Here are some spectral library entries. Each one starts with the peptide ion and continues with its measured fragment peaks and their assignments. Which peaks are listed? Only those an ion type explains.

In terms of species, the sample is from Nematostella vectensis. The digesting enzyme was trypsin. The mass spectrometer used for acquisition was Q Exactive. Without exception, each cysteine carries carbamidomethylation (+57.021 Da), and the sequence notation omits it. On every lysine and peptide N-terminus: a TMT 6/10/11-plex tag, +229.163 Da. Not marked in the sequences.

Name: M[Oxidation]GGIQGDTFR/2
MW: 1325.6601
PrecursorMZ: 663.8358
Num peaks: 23
101.0708 6 immonium Q
112.0866 9 immonium R-NH3
120.0804 32 immonium F
158.0916 16 y1-NH3
175.1181 64 y1
230.1690 69 whole tag
305.1589 15 y2-NH3
322.1855 13 y2
406.2058 8 y3-NH3
423.2327 100 y3
427.2479 12 b3-CH4SO
540.3317 23 b4-CH4SO
595.2803 7 y5
604.3292 7 b4
668.3893 20 b5-CH4SO
723.3377 7 y6
725.4098 8 b6-CH4SO
840.4367 72 b7-CH4SO
893.4429 12 y8
904.4365 8 b7
941.4836 15 b8-CH4SO
950.4634 44 y9
1005.4727 9 b8
Chance of being right: 0.99

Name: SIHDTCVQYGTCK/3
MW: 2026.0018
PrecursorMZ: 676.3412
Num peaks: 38
101.0705 12 immonium Q
110.0707 16 immonium H
133.0420 20 immonium C(cam)
136.0745 15 immonium Y
228.1334 5 internal VQ
230.1694 55 whole tag
232.1105 9 internal CV-CO
253.0921 4 internal HD
260.1055 5 internal CV
262.0844 6 internal TC
317.2013 8 b1
376.2742 35 y1
377.1121 4 internal DTC
402.2900 7 a2
420.2169 4 y5-H2O^2+
430.2852 26 b2
536.3047 52 y2
539.3483 10 a3
567.3430 46 b3
637.3513 23 y3
682.3696 100 b4
694.3724 92 y4
755.4230 11 a5
765.4066 45 b5-H2O
783.4172 87 b5
839.4230 7 y5-H2O
857.4357 66 y5
915.4527 66 a6
925.4367 36 b6-H2O
943.4472 91 b6
967.4816 13 y6-H2O
968.4666 21 y6-NH3
985.4949 17 y6
1014.5209 26 a7
1042.5155 31 b7
1084.5604 6 y7
1152.5635 4 b8-H2O
1170.5739 21 b8
Chance of being right: 0.99

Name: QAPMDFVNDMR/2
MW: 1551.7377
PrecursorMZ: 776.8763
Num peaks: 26
101.0706 5 immonium Q
104.0527 8 immonium M
112.0865 5 immonium R-NH3
120.0801 28 immonium F
158.0918 9 y1-NH3
169.0958 4 internal AP
175.1177 38 y1
230.0757 3 internal ND
230.1692 70 whole tag
289.1313 8 y2-NH3
306.1578 100 y2
330.2322 17 a1
344.1245 6 internal PMD
358.2269 38 b1
401.2688 11 a2
429.2643 32 b2
491.1906 4 internal PMDF
657.3507 5 b4
755.3539 4 b5-NH3
768.3562 4 p-NH3^2+
772.3817 25 b5
781.3619 37 y6
919.4488 11 b6
1124.4802 21 y9
1195.5170 13 y10
1247.5881 16 b9
Chance of being right: 0.99

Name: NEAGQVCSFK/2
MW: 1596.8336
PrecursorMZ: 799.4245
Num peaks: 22
120.0805 10 immonium F
230.1692 100 whole tag
316.2167 6 a1
344.2116 20 b1
376.2742 37 y1
445.2591 15 a2
473.2536 34 b2
523.3422 10 y2
544.2911 16 b3
601.3071 9 b4
610.3741 17 y3
701.3735 11 a5
729.3696 33 b5
770.4026 27 y4
828.4364 18 b6
869.4706 15 y5
988.4680 7 b7
1054.5498 10 y7
1075.4988 7 b8
1125.5858 15 y8
1222.5710 6 b9
1254.6305 7 y9
Chance of being right: 0.99